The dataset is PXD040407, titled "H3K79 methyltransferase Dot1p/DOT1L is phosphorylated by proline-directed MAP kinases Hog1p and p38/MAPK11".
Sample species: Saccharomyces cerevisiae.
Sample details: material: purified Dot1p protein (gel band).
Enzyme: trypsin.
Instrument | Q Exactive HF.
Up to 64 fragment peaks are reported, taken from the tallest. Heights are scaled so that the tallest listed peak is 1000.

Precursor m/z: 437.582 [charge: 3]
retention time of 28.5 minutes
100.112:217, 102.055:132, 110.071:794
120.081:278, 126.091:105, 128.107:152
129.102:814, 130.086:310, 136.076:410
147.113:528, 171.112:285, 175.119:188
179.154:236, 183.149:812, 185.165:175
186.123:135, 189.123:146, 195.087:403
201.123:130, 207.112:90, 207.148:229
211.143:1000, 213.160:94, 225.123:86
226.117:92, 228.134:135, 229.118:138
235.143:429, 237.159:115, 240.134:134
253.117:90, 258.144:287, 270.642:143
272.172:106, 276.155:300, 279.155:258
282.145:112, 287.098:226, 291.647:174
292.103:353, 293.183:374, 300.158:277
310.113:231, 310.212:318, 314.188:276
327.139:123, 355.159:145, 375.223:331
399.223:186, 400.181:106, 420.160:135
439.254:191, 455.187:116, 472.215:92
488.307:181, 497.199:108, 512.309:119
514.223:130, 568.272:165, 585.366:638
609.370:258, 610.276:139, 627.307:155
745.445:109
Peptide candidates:
1. (ac)-GKDNGLVPLVEK (confidence 60%)
2. something unlisted (confidence 40%)
Precursor neutral mass: 1309.724 Da
Annotation: 147.113 y1, 276.155 y2, 375.223 y3, 488.307 y4, 293.183 y5++, 228.134 b2, 514.223 b5, 627.307 b6, 129.102 y1-H2O, 130.086 y1-NH3, 258.144 y2-H2O, 497.199 b5-NH3, 610.276 b6-NH3, 287.098 int. DNG, 310.212 int. LVP, 400.181 int. DNGL, 439.254 int. PLVE, 102.055 imm(E)